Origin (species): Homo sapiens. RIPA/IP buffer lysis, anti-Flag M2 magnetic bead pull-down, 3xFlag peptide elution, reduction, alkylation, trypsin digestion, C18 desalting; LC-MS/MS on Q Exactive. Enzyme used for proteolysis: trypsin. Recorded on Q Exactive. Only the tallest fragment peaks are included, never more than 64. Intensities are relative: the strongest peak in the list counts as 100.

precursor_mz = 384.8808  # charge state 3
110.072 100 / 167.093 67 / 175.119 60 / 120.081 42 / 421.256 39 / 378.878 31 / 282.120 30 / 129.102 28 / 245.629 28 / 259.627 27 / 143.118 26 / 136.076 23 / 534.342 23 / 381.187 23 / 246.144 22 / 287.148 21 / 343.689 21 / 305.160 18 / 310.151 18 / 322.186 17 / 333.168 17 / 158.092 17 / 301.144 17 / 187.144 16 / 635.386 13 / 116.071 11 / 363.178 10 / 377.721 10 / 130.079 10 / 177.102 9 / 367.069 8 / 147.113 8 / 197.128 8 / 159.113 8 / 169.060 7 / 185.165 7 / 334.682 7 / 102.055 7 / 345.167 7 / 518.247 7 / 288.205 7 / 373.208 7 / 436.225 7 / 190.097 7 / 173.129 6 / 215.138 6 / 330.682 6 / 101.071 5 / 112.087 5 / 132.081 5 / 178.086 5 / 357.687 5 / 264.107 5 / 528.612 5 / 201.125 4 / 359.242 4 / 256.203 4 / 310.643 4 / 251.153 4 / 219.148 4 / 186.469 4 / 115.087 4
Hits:
* H(+57.02)SVHTLVFR (prob. 35%)
* (+57.02)-HSVHTLVFR (prob. 35%)
The doubt is over which residue is modified.
Observed mass: 1151.621 Da
Identified fragments under the best match: Imm-H = 110.072 | Imm-R-NH3 = 112.087 | Imm-F = 120.081 | y_1-NH3 = 158.092 | a_1 = 167.093 | y_1 = 175.119 | int(TL-CO) = 187.144 | int(TL-H2O) = 197.128 | int(TL) = 215.138 | b_4 2+ = 259.627 | b_2-H2O = 264.107 | b_2 = 282.120 | b_5-H2O 2+ = 301.144 | y_2-NH3 = 305.160 | b_5 2+ = 310.151 | y_2 = 322.186 | b_6-H2O 2+ = 357.687 | b_3-H2O = 363.178 | y_6-H2O 2+ = 377.721 | precursor-H2O 3+ = 378.878 | b_3 = 381.187 | y_3 = 421.256 | b_4 = 518.247 | y_4 = 534.342 | y_5 = 635.386